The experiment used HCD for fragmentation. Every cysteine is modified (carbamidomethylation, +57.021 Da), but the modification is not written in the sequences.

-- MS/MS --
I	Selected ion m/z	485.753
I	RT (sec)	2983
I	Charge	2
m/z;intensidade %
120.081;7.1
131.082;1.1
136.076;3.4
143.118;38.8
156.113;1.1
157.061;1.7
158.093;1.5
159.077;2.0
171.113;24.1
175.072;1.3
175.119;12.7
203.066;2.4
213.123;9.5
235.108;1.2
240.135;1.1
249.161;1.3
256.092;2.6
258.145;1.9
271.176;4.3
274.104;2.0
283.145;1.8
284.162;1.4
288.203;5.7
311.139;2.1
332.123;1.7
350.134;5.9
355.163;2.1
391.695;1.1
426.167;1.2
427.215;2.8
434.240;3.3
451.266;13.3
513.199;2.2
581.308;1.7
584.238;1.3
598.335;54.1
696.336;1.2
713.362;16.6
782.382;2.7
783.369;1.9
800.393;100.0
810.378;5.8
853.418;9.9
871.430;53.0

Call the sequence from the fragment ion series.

Neutral precursor mass: 969.491 Da, from m/z 485.753 at charge 2+.

y ions: C-terminus first, starting mass water plus a proton (19.018):
y1 175.119: +156.101 = R
y2 288.203: +113.084 = L/I
y3 451.266: +163.063 = Y
y4 598.335: +147.069 = F
y5 713.362: +115.027 = perhaps D
y6 800.393: +87.031 = S
y7 871.430: +71.037 = A
Between the last y ion and the whole peptide (MH+): 99.07 = V

Here is the b series, read from the N-terminus and starting from a proton (1.007):
b2 171.113: +170.106 = a gap (could be A + V, or G + L/I, in either order)
b3 258.145: +87.032 = S

Reading, N- to C-terminus: VAS[115.027 Da]FYLR (unresolved stretches are given as masses). L is written for L/I.

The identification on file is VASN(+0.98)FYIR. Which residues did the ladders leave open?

N(+0.98) weighs 115.027, for the gap of 115.027.
The peptide's calculated mass is 969.492 Da.

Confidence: 0.99
Interpreted peaks: 120.081 -> imm F, 131.082 -> internal AS-CO, 136.076 -> imm Y, 143.118 -> a2, 158.093 -> y1-NH3, 159.077 -> internal AS, 171.113 -> b2, 175.072 -> internal SN(+0.98)-CO, 175.119 -> y1, 203.066 -> internal SN(+0.98), 240.135 -> b3-H2O, 256.092 -> internal ASN(+0.98)-H2O, 258.145 -> b3, 271.176 -> y2-NH3, 274.104 -> internal ASN(+0.98), 283.145 -> internal FY-CO, 288.203 -> y2, 311.139 -> internal FY, 332.123 -> internal SN(+0.98)F-H2O, 350.134 -> internal SN(+0.98)F, 355.163 -> b4-H2O, 391.695 -> y6-H2O^2+, 426.167 -> internal N(+0.98)FY, 427.215 -> y7-H2O^2+, 434.240 -> y3-NH3, 451.266 -> y3, 513.199 -> internal SN(+0.98)FY, 581.308 -> y4-NH3, 598.335 -> y4, 696.336 -> y5-NH3, 713.362 -> y5, 782.382 -> y6-H2O, 783.369 -> y6-NH3, 800.393 -> y6, 853.418 -> y7-H2O, 871.430 -> y7